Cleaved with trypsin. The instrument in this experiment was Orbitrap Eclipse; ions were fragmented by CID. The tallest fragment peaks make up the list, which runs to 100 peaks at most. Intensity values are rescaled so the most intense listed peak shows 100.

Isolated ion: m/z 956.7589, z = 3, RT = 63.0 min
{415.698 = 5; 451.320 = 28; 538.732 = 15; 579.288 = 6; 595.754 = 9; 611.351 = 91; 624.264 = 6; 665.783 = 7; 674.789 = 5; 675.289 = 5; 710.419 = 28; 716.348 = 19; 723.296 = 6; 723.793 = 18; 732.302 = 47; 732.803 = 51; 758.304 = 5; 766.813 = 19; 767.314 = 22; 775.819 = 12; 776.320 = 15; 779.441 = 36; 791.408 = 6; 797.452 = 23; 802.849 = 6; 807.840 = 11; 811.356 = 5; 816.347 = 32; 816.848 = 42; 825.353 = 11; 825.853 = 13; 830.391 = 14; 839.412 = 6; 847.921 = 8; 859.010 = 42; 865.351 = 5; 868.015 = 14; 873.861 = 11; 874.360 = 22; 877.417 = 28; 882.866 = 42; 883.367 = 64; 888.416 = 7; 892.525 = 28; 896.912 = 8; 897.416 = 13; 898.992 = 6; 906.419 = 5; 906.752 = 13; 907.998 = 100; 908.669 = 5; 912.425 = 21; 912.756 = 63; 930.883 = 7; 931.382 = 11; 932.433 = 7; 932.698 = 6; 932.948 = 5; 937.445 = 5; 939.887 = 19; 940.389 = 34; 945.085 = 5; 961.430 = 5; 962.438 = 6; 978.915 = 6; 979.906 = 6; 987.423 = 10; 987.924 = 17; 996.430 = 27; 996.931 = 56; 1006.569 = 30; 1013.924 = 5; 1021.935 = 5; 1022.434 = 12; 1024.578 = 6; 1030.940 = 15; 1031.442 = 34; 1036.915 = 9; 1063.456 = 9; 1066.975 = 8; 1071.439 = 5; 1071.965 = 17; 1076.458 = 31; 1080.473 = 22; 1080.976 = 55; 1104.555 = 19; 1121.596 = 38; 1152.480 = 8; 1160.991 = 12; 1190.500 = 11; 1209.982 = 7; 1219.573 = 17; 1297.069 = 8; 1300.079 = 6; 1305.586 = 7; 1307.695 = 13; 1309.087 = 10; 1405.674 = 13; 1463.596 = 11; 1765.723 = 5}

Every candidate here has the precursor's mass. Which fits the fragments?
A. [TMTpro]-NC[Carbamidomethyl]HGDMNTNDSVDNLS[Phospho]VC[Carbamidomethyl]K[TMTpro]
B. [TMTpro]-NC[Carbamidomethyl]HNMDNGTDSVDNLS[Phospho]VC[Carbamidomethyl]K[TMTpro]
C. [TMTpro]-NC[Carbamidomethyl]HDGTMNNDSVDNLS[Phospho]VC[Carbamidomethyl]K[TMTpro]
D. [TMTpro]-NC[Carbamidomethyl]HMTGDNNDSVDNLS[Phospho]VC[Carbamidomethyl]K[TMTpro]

B, that is, [TMTpro]-NC[Carbamidomethyl]HNMDNGTDSVDNLS[Phospho]VC[Carbamidomethyl]K[TMTpro].

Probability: 99%
What each peak is: [(415.698, "b4(2+)"), (451.320, "y1"), (538.732, "b6(2+)"), (579.288, "b2"), (595.754, "b7(2+)"), (611.351, "y2"), (624.264, "b8(2+)"), (665.783, "b9-H2O(2+)"), (674.789, "b9(2+)"), (675.289, "b9(2+) iso1"), (710.419, "y3"), (716.348, "b3"), (723.296, "b10-H2O(2+)"), (723.793, "b10-NH3(2+)"), (732.302, "b10(2+)"), (732.803, "b10(2+) iso1"), (766.813, "b11-H2O(2+)"), (767.314, "b11-H2O(2+) iso1"), (775.819, "b11(2+)"), (776.320, "b11(2+) iso1"), (779.441, "y4-H3PO4"), (816.347, "b12-H2O(2+)"), (816.848, "b12-H2O(2+) iso1"), (825.353, "b12(2+)"), (825.853, "b12(2+) iso1"), (830.391, "b4"), (847.921, "y13-H3PO4(2+)"), (873.861, "b13-H2O(2+)"), (874.360, "b13-NH3(2+)"), (877.417, "y4"), (882.866, "b13(2+)"), (883.367, "b13(2+) iso1"), (892.525, "y5-H3PO4"), (896.912, "y13(2+)"), (897.416, "y13(2+) iso1"), (930.883, "b14-H2O(2+)"), (931.382, "b14-NH3(2+)"), (939.887, "b14(2+)"), (940.389, "b14(2+) iso1"), (961.430, "b5"), (987.423, "b15-H2O(2+)"), (987.924, "b15-NH3(2+)"), (996.430, "b15(2+)"), (996.931, "b15(2+) iso1"), (1006.569, "y6-H3PO4"), (1030.940, "b16-H3PO4(2+)"), (1031.442, "b16-H3PO4(2+) iso1"), (1076.458, "b6"), (1080.473, "b17-H3PO4(2+)"), (1080.976, "b17-H3PO4(2+) iso1"), (1104.555, "y6"), (1121.596, "y7-H3PO4"), (1190.500, "b7"), (1219.573, "y7"), (1307.695, "y9-H3PO4"), (1405.674, "y9"), (1463.596, "b10")]